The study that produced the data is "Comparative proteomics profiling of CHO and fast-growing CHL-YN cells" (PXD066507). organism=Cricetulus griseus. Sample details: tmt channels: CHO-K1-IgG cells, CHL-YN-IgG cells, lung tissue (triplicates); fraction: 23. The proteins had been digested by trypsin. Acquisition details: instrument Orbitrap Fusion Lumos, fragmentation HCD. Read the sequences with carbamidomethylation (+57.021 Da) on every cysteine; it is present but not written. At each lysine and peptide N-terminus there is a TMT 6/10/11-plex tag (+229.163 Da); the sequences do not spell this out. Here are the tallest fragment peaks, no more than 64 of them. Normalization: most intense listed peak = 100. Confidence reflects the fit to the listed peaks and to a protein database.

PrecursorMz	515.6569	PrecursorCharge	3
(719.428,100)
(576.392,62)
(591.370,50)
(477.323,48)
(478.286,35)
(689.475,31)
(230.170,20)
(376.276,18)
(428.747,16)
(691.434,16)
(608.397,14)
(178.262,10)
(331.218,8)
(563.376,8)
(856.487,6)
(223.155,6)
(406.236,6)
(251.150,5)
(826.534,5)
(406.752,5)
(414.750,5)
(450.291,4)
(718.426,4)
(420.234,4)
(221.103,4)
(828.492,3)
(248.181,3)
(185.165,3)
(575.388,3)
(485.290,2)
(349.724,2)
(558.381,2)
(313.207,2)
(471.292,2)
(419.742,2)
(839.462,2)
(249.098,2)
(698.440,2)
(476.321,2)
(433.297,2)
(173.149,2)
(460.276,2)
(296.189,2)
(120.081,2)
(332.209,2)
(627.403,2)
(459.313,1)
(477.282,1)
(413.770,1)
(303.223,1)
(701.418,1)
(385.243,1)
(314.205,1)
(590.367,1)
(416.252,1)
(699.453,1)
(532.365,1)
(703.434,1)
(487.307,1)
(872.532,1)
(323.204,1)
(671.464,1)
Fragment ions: 376.276 -> y1, 477.323 -> y2, 576.392 -> y3, 689.475 -> y4, 826.534 -> y5, 413.770 -> y5^2, 331.218 -> b1, 478.286 -> b2, 591.370 -> b3, 719.428 -> b4, 856.487 -> b5, 428.747 -> b5^2, 485.290 -> b6^2, 459.313 -> y2-H2O, 558.381 -> y3-H2O, 671.464 -> y4-H2O, 460.276 -> b2-H2O, 701.418 -> b4-H2O, 839.462 -> b5-NH3, 419.742 -> b5-H2O^2, 420.234 -> b5-NH3^2, 303.223 -> a1, 450.291 -> a2, 563.376 -> a3, 691.434 -> a4, 828.492 -> a5, 223.155 -> internal HL-CO, 251.150 -> internal HL, 314.205 -> internal LVT, 120.081 -> imm. F, 230.170 -> tag ion
ID: TFLQHLVTK (99%)
PTMs: only the fixed ones; Molecular formula: C67[13C]8H123N15[15N]2O17; Precursor error: -0.2 ppm; Explained intensity: 84%; Bonds covered: 8 of 8; Precursor neutral mass: 1543.949 Da; Stretches of unproven order: none